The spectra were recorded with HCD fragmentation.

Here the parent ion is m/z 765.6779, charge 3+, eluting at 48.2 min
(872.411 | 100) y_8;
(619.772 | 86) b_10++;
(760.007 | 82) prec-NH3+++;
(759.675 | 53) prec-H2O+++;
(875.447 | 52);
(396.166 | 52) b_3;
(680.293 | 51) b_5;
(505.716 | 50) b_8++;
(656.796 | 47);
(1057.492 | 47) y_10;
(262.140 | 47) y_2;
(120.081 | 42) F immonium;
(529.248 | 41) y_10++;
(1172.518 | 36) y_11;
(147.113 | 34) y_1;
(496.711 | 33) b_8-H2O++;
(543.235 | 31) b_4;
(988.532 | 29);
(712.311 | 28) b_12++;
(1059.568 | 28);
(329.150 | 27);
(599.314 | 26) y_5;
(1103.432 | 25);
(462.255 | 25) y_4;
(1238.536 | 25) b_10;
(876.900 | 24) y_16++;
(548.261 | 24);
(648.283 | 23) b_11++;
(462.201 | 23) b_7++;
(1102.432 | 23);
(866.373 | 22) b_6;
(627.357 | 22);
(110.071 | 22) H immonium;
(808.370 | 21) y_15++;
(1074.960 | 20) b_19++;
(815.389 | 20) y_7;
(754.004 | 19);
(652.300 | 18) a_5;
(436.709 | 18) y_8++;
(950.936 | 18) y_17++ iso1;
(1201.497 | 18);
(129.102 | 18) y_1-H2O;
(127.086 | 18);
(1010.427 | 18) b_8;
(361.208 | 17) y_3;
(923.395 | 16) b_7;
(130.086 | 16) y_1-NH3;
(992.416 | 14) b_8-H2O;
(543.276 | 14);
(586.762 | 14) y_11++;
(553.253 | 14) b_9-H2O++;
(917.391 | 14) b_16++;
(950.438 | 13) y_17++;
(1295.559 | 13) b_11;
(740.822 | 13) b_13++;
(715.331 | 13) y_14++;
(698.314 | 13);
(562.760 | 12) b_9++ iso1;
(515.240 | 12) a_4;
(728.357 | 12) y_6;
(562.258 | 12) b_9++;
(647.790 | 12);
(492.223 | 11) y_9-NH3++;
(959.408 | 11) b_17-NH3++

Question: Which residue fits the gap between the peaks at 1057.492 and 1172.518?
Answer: Between the peaks lies a gap of 115.026, matching aspartate (D), for which the residue mass is 115.027.

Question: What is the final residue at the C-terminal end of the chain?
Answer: Lysine [K].

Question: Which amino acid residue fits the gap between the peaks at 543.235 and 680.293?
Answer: Observed difference: 137.058. Matching residue: histidine (H). Residue mass: 137.059.

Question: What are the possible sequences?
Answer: [Gln->pyro-Glu]-QFHFHWGSLDGQGSEHTVDK
Assignment confidence: almost certain, 99%

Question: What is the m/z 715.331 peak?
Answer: m/z 715.331, ion y_14++, the last 14 residues (GSLDGQGSEHTVDK), charge 2+.

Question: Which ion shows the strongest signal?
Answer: The signal at m/z 872.411 corresponds to y_8, namely the last 8 residues (GSEHTVDK), charge 1+.